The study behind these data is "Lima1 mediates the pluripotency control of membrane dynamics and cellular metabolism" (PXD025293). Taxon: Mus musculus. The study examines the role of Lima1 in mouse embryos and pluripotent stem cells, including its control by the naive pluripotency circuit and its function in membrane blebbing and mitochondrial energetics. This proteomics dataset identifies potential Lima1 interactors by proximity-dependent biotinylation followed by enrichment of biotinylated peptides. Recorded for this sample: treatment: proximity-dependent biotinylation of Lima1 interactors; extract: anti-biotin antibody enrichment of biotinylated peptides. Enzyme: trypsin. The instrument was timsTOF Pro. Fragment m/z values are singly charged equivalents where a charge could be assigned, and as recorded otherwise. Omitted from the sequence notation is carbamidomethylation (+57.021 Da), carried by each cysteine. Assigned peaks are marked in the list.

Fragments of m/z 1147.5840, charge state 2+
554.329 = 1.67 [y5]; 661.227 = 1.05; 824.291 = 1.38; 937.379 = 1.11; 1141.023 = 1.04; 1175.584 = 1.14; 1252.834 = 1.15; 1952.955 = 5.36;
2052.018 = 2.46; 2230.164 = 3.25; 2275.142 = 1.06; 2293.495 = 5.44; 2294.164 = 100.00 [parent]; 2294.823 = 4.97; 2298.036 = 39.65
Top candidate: M(ox)IYFFHDPNFLVSIPVNPK [60%]